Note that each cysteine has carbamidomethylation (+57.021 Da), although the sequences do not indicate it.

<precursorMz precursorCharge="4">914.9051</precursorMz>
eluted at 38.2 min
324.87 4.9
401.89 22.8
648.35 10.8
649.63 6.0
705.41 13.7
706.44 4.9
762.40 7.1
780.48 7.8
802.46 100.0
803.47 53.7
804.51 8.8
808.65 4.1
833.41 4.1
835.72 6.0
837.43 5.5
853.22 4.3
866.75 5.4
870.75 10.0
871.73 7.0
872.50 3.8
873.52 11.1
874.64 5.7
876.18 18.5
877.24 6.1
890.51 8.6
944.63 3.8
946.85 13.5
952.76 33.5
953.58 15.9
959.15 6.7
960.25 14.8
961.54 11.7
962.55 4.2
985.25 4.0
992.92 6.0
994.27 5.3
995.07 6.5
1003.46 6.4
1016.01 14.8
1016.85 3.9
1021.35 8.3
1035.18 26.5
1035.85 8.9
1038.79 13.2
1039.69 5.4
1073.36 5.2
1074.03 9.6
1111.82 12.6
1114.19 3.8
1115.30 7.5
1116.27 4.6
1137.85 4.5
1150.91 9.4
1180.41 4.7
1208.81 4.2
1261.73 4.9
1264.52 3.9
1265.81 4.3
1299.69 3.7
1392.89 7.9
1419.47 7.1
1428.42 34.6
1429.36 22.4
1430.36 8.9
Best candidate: unknown

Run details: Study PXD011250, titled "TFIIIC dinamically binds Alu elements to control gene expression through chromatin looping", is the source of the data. The material is from Homo sapiens. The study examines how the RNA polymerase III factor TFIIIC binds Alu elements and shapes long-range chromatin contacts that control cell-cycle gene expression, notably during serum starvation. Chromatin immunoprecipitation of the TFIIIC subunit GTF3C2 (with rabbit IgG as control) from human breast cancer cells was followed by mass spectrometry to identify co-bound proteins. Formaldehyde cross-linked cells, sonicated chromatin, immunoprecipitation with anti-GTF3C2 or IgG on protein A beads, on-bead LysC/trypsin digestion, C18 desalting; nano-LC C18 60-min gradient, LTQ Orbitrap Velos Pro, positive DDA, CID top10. Conditions of this sample: extract: chromatin immunoprecipitation, on-bead tryptic digest. Enzymatic digestion was performed using trypsin. Tandem mass spectra were obtained on LTQ Orbitrap Velos by means of CID fragmentation. The fragment scans are low resolution (about ±0.5 m/z).